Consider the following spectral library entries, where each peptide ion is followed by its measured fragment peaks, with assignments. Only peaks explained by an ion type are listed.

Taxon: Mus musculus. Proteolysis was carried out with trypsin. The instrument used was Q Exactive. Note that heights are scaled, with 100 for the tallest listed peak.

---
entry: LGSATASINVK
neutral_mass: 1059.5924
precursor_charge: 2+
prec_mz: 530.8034
mz_array: [130.087, 131.082, 143.118, 145.061, 145.097, 147.113, 159.077, 171.113, 173.092, 228.135, 240.135, 242.114, 246.181, 258.145, 260.124, 311.172, 315.167, 343.197, 357.711, 360.224, 386.203, 393.230, 412.220, 436.745, 465.257, 473.308, 560.342, 631.378, 732.426, 803.463, 890.494, 929.509, 930.507, 947.518]
intensity_array: [14.4, 14.4, 13.1, 4.3, 3.8, 19.2, 4.3, 47.1, 6.1, 12.0, 41.4, 11.7, 11.6, 33.3, 4.6, 6.6, 21.6, 11.8, 13.9, 40.2, 4.6, 5.3, 7.2, 22.8, 4.2, 16.4, 58.6, 68.2, 100.0, 36.3, 35.5, 7.2, 7.6, 57.7]
annotation: ["y1-NH3", "internal-SA-CO", "a2", "internal-GS", "internal-AT-CO", "y1", "internal-SA", "b2", "internal-AT", "internal-IN", "b3-H2O", "internal-SAT-H2O", "y2", "b3", "internal-SAT", "b4-H2O", "internal-SIN", "y3-NH3", "y7-H2O++", "y3", "internal-ASIN", "y8-H2O++", "b5-H2O", "y9-H2O++", "y10-H2O++", "y4", "y5", "y6", "y7", "y8", "y9", "y10-H2O", "y10-H2O isotope", "y10"]
Estimated confidence: almost certain, 99%

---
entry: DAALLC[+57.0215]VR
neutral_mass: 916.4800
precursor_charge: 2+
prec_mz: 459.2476
mz_array: [159.077, 175.119, 187.071, 227.176, 258.109, 322.187, 417.192, 434.217, 547.302, 660.387, 731.424]
intensity_array: [56.5, 10.2, 44.1, 4.5, 19.4, 7.6, 7.2, 30.8, 100.0, 51.8, 35.5]
annotation: ["a2", "y1", "b2", "internal-LL", "b3", "y5-NH3++", "y3-NH3", "y3", "y4", "y5", "y6"]
Estimated confidence: almost certain, 99%

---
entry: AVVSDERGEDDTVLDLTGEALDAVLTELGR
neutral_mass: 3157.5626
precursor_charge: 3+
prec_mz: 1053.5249
mz_array: [143.118, 171.112, 173.129, 175.119, 201.087, 201.123, 215.139, 229.118, 232.140, 243.133, 245.076, 312.154, 330.163, 345.223, 474.265, 575.314, 628.773, 637.777, 678.306, 688.398, 787.465, 801.369, 858.504, 973.529, 1086.612, 1157.653, 1286.696, 1343.719, 1373.617, 1444.751, 1486.698, 1601.732]
intensity_array: [8.1, 7.8, 5.6, 16.0, 6.6, 11.1, 10.2, 9.6, 28.1, 9.7, 6.3, 7.2, 8.8, 33.7, 13.1, 56.8, 12.2, 10.2, 10.2, 52.7, 55.5, 33.4, 52.9, 100.0, 63.8, 51.6, 32.3, 61.2, 40.1, 37.0, 31.3, 29.4]
annotation: ["a2", "b2", "internal-TV-CO", "y1", "internal-EA", "internal-TV", "internal-LT", "internal-LD", "y2", "internal-EL", "internal-DE", "internal-DLT-H2O", "internal-DLT", "y3", "y4", "y5", "b12-H2O++", "b12++", "b13-H2O++", "y6", "y7", "b15++", "y8", "y9", "y10", "y11", "y12", "y13", "b13", "y14", "b14", "b15"]
Estimated confidence: almost certain, 99%

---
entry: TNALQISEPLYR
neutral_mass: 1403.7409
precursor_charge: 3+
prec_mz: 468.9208
mz_array: [175.119, 199.072, 201.123, 216.098, 274.663, 287.135, 400.220, 548.318, 764.395]
intensity_array: [26.8, 11.3, 32.9, 9.5, 12.1, 19.8, 11.3, 100.0, 13.7]
annotation: ["y1", "b2-NH3", "internal-IS", "b2", "y4++", "b3", "b4", "y4", "y6"]
Estimated confidence: almost certain, 99%

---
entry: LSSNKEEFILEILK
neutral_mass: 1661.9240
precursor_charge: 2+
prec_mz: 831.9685
mz_array: [130.087, 147.113, 201.124, 215.139, 243.134, 243.146, 260.197, 373.283, 615.409, 728.497, 775.426, 823.466, 875.562, 935.450, 1004.607, 1048.532, 1133.647, 1134.650, 1290.665]
intensity_array: [27.5, 71.5, 14.9, 20.1, 30.0, 18.3, 67.6, 16.7, 22.4, 20.0, 23.5, 22.8, 59.1, 32.2, 31.4, 81.0, 73.7, 100.0, 51.7]
annotation: ["y1-NH3", "y1", "b2", "internal-LE-CO", "internal-LE", "internal-NK", "y2", "y3", "y5", "y6", "y13++", "precursor-NH3++", "y7", "b8", "y8", "b9", "y9", "y9 isotope", "b11"]
Estimated confidence: almost certain, 99%